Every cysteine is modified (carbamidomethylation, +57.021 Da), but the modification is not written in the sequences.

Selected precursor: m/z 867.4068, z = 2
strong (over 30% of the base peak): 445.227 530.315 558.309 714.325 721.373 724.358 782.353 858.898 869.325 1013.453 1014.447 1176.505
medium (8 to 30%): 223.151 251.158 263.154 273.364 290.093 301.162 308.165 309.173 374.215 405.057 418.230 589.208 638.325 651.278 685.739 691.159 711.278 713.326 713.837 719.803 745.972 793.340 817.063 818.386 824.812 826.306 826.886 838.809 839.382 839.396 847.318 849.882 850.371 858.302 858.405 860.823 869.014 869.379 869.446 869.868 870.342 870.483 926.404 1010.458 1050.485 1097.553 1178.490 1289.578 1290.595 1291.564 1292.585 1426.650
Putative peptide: LGHHIYSSDSSFEVR, probability 99%
Modified residues: none
Monoisotopic mass: 1732.8169 Da
Share of listed intensity explained: 52%
Bond coverage: 8 of 14
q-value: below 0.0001
Termini: one end was not made by the enzyme
Residues whose order the peaks leave open: L1-G2, S10-R15
Assigned peaks: 290.093 SSD internal, 308.165 b3, 445.227 b4, 530.315 a5, 558.309 b5, 713.837 y12^2, 721.373 b6, 724.358 y6, 782.353 y13^2, 839.396 y7, 858.405 prec-H2O^2, 858.898 prec-NH3^2, 926.404 y8, 1010.458 b9, 1013.453 y9, 1014.447 y9 M+1, 1176.505 y10, 1289.578 y11, 1426.650 y12

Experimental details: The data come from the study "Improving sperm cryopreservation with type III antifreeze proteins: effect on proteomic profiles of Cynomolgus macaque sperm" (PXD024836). Conditions of this sample: organism: Macaca fascicularis; material: sperm. Proteolysis: trypsin. What were the spectra measured on? timsTOF Pro.